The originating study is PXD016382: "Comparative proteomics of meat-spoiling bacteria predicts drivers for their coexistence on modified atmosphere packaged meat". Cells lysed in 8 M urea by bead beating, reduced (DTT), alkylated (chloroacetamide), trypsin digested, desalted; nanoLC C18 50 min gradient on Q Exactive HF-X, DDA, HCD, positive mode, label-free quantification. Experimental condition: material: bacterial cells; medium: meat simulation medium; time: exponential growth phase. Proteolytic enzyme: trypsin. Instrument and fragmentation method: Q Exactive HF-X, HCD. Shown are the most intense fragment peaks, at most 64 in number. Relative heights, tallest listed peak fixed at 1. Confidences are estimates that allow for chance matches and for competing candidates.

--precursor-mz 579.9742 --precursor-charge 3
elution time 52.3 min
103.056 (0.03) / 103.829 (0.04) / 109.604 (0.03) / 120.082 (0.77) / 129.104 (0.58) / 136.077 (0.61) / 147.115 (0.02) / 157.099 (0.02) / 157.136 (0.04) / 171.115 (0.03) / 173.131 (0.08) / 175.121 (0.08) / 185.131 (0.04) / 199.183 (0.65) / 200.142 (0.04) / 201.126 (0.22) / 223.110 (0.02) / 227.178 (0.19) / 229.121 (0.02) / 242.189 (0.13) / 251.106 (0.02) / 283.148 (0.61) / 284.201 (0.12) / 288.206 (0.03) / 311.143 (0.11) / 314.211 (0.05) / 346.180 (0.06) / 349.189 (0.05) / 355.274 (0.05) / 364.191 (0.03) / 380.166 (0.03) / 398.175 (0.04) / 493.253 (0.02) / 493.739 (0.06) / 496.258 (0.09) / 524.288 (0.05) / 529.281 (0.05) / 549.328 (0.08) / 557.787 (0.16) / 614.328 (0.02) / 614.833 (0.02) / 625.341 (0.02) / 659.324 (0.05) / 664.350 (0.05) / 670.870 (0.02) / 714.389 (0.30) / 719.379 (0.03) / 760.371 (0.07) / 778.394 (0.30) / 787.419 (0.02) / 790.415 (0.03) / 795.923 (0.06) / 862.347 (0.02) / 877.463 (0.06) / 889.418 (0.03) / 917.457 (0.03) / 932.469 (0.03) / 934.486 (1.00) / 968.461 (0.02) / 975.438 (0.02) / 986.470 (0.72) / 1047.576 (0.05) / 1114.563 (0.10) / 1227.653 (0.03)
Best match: FYSLIKPETYFSSR (almost certain, 99%)
Modifications: none; Elemental formula: C83H120N18O23; Calculated mass: 1736.8774 Da; Error: +13.4 ppm; Matched intensity: 56%; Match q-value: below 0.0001; Order not fixed by the main ion series: none
Fragment matches:
103.056 (0.03) unknown / 103.829 (0.04) unknown / 109.604 (0.03) unknown / 120.082 (0.77) F immonium / 129.104 (0.58) unknown / 136.077 (0.61) Y immonium / 147.115 (0.02) unknown / 157.099 (0.02) unknown / 157.136 (0.04) unknown / 171.115 (0.03) unknown / 173.131 (0.08) int SL-CO / 175.121 (0.08) y1 / 185.131 (0.04) unknown / 199.183 (0.65) unknown / 200.142 (0.04) unknown / 201.126 (0.22) int SL / 223.110 (0.02) int YS-CO / 227.178 (0.19) unknown / 229.121 (0.02) unknown / 242.189 (0.13) int IK / 251.106 (0.02) int YS / 283.148 (0.61) a2 / 284.201 (0.12) unknown / 288.206 (0.03) unknown / 311.143 (0.11) b2 / 314.211 (0.05) int SLI / 346.180 (0.06) int YSL-H2O / 349.189 (0.05) y3 / 355.274 (0.05) int LIK / 364.191 (0.03) int YSL / 380.166 (0.03) b3-H2O / 398.175 (0.04) b3 / 493.253 (0.02) b4-H2O / 493.739 (0.06) y8^2 / 496.258 (0.09) y4 / 524.288 (0.05) unknown / 529.281 (0.05) unknown / 549.328 (0.08) unknown / 557.787 (0.16) y9^2 / 614.328 (0.02) y10^2 / 614.833 (0.02) y10^2 iso1 / 625.341 (0.02) unknown / 659.324 (0.05) y5 / 664.350 (0.05) unknown / 670.870 (0.02) y11^2 / 714.389 (0.30) y12^2 / 719.379 (0.03) unknown / 760.371 (0.07) y6 / 778.394 (0.30) unknown / 787.419 (0.02) unknown / 790.415 (0.03) unknown / 795.923 (0.06) y13^2 / 862.347 (0.02) unknown / 877.463 (0.06) unknown / 889.418 (0.03) y7 / 917.457 (0.03) unknown / 932.469 (0.03) unknown / 934.486 (1.00) unknown / 968.461 (0.02) y8-H2O / 975.438 (0.02) unknown / 986.470 (0.72) y8 / 1047.576 (0.05) unknown / 1114.563 (0.10) y9 / 1227.653 (0.03) y10
Probable second peptide in the scan: LIGVNDNFLR [z=2] - b2 227.178, b3 284.201, y2 288.206, y5 664.350, y6 778.394, y7 877.463, y8 934.486, y9 1047.576